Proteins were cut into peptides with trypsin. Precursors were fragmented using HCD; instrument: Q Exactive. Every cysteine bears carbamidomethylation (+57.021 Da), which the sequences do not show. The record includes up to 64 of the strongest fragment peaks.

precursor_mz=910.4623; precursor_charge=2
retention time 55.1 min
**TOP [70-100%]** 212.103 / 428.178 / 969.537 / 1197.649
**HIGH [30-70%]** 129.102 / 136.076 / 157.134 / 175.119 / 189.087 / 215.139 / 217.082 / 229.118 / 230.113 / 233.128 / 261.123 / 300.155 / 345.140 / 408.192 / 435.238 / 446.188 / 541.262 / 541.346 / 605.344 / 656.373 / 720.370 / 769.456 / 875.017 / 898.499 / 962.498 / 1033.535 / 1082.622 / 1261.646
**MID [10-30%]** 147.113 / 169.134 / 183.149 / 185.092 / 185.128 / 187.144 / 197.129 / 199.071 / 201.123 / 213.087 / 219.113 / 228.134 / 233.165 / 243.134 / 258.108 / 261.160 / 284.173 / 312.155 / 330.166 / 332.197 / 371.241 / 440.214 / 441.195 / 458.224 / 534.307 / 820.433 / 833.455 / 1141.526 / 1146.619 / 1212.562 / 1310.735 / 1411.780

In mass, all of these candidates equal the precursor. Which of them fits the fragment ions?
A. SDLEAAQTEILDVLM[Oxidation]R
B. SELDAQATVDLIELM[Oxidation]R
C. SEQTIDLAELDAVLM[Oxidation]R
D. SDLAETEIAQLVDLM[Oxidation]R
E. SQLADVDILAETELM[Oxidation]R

Answer: C
How many b and y ions match? 3 for A, 4 for B, 13 for C, 2 for D and 2 for E.

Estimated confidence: 0.99
Explained peaks: {"175.119": "y1", "435.238": "y3", "534.307": "y4", "605.344": "y5", "720.370": "y6", "833.455": "y7", "962.498": "y8", "1033.535": "y9", "1146.619": "y10", "1261.646": "y11", "217.082": "b2", "345.140": "b3", "446.188": "b4", "371.241": "y3-64", "541.346": "y5-64", "656.373": "y6-64", "769.456": "y7-64", "898.499": "y8-64", "969.537": "y9-64", "1082.622": "y10-64", "1197.649": "y11-64", "1310.735": "y12-64", "1411.780": "y13-64", "199.071": "b2-18", "428.178": "b4-18", "541.262": "b5-18", "189.087": "a2", "300.155": "internal DLA", "312.155": "internal TID-18", "330.166": "internal TID", "458.224": "internal QTID"}